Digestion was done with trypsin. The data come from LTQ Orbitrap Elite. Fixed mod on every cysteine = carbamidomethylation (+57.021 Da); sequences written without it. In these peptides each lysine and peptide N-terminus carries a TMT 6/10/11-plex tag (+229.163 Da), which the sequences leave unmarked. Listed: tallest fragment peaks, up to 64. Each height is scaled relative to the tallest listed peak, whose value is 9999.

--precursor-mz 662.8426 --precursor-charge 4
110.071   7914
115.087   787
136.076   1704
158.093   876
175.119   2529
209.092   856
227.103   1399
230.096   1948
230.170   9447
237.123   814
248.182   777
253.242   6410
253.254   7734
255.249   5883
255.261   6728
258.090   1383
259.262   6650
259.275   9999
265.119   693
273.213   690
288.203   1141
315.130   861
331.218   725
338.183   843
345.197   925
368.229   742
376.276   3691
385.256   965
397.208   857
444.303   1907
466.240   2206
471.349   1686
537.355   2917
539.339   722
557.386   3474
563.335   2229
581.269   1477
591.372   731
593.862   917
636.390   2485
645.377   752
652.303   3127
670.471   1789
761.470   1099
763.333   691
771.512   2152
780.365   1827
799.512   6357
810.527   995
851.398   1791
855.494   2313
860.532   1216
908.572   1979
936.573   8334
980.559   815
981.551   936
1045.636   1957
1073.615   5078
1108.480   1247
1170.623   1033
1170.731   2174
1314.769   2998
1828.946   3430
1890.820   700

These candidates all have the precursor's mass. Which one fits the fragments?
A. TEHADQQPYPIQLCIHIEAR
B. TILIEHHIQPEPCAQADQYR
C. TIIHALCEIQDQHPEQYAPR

(B)
Matched b and y ion counts: 2 for A, 16 for B and 5 for C.

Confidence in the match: 0.99
Peaks accounted for:
immonium H: 110.07
immonium Y: 136.08
y1-17: 158.09
y1: 175.12
cleaved tag: 230.17
int QAD: 315.13
b1: 331.22
y2: 338.18
b2: 444.30
y3: 466.24
b3: 557.39
y4: 581.27
b8^2: 593.86
y5: 652.30
b4: 670.47
y6-17: 763.33
a5: 771.51
y6: 780.37
b5: 799.51
y7: 851.40
a6: 908.57
b6: 936.57
y9: 1108.48
b9: 1314.77